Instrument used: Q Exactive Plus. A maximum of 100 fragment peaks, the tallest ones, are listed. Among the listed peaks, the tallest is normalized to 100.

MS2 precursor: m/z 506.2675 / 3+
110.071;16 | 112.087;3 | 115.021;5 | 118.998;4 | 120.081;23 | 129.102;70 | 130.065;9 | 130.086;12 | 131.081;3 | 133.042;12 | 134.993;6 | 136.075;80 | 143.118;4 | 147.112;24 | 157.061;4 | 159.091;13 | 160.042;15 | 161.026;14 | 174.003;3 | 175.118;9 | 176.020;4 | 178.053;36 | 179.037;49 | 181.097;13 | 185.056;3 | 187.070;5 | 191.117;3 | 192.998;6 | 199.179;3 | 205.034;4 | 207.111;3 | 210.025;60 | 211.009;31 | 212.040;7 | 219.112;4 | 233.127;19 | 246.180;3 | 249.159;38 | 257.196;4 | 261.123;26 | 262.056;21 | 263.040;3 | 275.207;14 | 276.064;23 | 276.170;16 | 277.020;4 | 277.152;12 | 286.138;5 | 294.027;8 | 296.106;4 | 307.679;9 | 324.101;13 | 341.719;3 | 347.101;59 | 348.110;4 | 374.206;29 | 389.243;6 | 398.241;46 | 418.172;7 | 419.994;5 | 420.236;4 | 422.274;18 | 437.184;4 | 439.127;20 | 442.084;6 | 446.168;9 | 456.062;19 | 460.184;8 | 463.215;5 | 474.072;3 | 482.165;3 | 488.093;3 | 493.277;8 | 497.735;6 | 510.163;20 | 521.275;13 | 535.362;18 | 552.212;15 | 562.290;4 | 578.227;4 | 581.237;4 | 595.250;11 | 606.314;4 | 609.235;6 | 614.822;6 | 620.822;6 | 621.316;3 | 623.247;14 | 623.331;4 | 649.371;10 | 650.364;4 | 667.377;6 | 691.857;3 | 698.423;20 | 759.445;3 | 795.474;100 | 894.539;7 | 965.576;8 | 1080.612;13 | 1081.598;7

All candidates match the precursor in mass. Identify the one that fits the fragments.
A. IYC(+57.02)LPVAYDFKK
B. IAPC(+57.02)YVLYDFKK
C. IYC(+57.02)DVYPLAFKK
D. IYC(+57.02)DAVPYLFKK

D fits best. How many b and y ions match? 7 for A, 3 for B, 9 for C and 15 for D.

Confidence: high
Peaks accounted for:
  147.112 y1
  275.207 y2
  422.274 y3
  535.362 y4
  698.423 y5
  795.474 y6
  398.241 y6²⁺
  894.539 y7
  965.576 y8
  1080.612 y9
  620.822 y10²⁺
  277.152 b2
  437.184 b3
  552.212 b4
  623.247 b5
  129.102 y1-H2O
  130.086 y1-NH3
  257.196 y2-H2O
  249.159 a2
  595.250 a5
  286.138 int(DAV)
  347.101 int(C(+57.02)DA)
  374.206 int(PYL)
  439.127 int(YC(+57.02)D)
  446.168 int(C(+57.02)DAV)
  510.163 int(YC(+57.02)DA)
  521.275 int(PYLF)
  649.371 int(PYLFK)
  120.081 Imm-F
  133.042 Imm-C(cam)
  136.075 Imm-Y
  348.110 int(C(+57.02)DA) isotope
  621.316 y10²⁺ isotope
  650.364 int(PYLFK) isotope
  1081.598 y9 isotope